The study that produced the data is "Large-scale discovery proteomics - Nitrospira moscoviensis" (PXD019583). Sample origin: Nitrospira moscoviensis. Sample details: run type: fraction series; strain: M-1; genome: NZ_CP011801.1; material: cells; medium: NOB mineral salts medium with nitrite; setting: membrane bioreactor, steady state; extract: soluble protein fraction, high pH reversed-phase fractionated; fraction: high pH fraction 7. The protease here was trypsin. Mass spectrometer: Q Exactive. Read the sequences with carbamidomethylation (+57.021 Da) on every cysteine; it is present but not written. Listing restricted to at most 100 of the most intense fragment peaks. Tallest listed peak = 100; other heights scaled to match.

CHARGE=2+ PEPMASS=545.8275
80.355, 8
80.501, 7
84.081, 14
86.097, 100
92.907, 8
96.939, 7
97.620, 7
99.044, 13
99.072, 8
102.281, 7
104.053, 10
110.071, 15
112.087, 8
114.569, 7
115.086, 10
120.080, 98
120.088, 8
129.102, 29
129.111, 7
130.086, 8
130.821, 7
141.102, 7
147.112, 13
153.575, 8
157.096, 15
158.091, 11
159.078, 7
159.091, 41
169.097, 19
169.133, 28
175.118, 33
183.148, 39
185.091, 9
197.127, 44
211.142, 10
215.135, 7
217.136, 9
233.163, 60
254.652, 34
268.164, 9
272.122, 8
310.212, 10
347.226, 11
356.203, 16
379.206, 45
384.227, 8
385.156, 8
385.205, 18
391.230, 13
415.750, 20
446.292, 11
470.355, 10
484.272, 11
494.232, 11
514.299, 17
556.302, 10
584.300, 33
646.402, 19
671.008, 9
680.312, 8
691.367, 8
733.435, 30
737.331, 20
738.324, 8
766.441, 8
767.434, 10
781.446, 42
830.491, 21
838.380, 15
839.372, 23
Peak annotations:
| m/z | ion |
|---|---|
| 147.112 | y1 +K |
| 347.226 | y3 +TV |
| 446.292 | y4 +V |
| 646.402 | y6 +SL |
| 733.435 | y7 +S |
| 830.491 | y8 +P |
| 415.750 | y8++ |
| 129.102 | y1-H2O |
| 130.086 | y1-NH3 |
| 233.163 | a2 |
| 272.122 | PSS internal |
| 385.205 | PSSL internal |
| 484.272 | PSSLV internal |
| 84.081 | K-NH3 immonium |
| 86.097 | L/I immonium |
| 120.080 | F immonium |
First choice: LFPSSLVTVK [0.99]
Modified residues: none; Chemical formula: C52H87N11O14; Theoretical neutral mass: 1089.6434 Da; Mass error: -2.7 ppm; Backbone bonds with an ion: 6 of 9; Species: Nitrospira moscoviensis
Likely interfering peptide: AQRPMPITGWDGFR, charge 3, m/z 544.61; its peaks: y1 175.118, b3 356.203, y3 379.206, y4 494.232, y5 680.312, y6 737.331, y7 838.380